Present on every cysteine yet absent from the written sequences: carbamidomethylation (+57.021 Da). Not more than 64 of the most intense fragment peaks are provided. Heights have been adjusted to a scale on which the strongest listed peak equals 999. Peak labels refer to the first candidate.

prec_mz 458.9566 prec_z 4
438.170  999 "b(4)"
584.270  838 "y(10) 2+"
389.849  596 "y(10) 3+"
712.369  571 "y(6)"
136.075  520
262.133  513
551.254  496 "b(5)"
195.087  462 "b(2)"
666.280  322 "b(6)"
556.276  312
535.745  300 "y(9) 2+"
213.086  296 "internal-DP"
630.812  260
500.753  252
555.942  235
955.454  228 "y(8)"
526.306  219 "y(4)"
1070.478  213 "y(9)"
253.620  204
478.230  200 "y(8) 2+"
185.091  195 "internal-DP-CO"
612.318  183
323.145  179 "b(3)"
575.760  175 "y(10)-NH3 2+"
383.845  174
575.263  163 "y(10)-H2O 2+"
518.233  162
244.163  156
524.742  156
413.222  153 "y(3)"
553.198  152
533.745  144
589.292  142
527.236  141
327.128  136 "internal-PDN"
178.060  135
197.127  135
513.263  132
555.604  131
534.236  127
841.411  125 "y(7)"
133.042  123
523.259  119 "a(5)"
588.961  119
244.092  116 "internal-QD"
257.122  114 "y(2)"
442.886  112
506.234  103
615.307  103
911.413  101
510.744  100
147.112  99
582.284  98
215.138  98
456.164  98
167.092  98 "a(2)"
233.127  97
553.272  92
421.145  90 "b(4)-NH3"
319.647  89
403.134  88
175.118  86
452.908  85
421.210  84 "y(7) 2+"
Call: GHQDLDPDNEGELRHT (high)
Mods: none | Elemental formula: C74H113N25O30 | Calculated monoisotopic mass: 1831.8085 Da | Mass error: -6.1 ppm | Share of listed intensity explained: 55% | Bonds covered: 12 of 15 | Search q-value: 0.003 | From protein: Zinc transporter ZIP10 (SLC39A10, Q9ULF5) | Position in protein: 293-308 | Protein's organism: Homo sapiens | Order not fixed by the main ion series: G1-H2, G11-E12, H15-T16

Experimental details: Source species: Homo sapiens. The sample: strain: HEK293T; material: recombinant protein purified from conditioned medium; genotype: wild type; protein: LTBP1. The proteins underwent trypsin digestion. Recorded with HCD fragmentation (instrument: Q Exactive).